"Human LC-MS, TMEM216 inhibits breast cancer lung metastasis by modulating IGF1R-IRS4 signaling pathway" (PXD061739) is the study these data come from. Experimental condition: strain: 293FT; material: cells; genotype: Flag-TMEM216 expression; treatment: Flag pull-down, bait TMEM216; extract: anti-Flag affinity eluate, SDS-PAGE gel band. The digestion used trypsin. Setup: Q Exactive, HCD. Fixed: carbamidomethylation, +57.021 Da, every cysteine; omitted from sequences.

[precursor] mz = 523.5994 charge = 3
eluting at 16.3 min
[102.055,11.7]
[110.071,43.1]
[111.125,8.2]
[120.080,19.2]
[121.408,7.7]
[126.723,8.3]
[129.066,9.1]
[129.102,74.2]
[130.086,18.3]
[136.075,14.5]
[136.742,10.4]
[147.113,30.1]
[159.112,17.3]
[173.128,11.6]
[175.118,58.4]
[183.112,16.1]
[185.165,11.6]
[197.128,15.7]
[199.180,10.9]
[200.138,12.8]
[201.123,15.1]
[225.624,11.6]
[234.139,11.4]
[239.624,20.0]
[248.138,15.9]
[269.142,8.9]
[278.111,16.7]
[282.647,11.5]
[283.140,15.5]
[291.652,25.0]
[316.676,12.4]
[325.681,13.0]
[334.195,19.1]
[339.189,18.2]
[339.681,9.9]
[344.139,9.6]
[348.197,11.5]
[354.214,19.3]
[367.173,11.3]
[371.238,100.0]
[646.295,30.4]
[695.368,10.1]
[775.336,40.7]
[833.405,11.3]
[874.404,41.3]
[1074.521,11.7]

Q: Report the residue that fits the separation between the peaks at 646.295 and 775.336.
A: Spacing 129.041 -> glutamate (E), residue mass 129.043.

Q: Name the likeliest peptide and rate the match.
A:
1. KASAHSIVECDPVR (prob. 99%)

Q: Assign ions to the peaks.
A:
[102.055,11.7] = imm. E
[110.071,43.1] = imm. H
[111.125,8.2] = ?
[120.080,19.2] = ?
[121.408,7.7] = ?
[126.723,8.3] = ?
[129.066,9.1] = ?
[129.102,74.2] = ?
[130.086,18.3] = ?
[136.075,14.5] = ?
[136.742,10.4] = ?
[147.113,30.1] = ?
[159.112,17.3] = ?
[173.128,11.6] = int. SI-28
[175.118,58.4] = y1
[183.112,16.1] = b2-17
[185.165,11.6] = ?
[197.128,15.7] = int. PV
[199.180,10.9] = ?
[200.138,12.8] = b2
[201.123,15.1] = int. SI
[225.624,11.6] = ?
[234.139,11.4] = ?
[239.624,20.0] = b5-17^2
[248.138,15.9] = b5^2
[269.142,8.9] = ?
[278.111,16.7] = ?
[282.647,11.5] = b6-18^2
[283.140,15.5] = b6-17^2
[291.652,25.0] = b6^2
[316.676,12.4] = ?
[325.681,13.0] = ?
[334.195,19.1] = ?
[339.189,18.2] = b7-18^2
[339.681,9.9] = b7-17^2
[344.139,9.6] = ?
[348.197,11.5] = b7^2
[354.214,19.3] = y3-17
[367.173,11.3] = int. ASAH
[371.238,100.0] = y3
[646.295,30.4] = y5
[695.368,10.1] = ?
[775.336,40.7] = y6
[833.405,11.3] = ?
[874.404,41.3] = y7
[1074.521,11.7] = y9

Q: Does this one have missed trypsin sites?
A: The count is 1, after K1.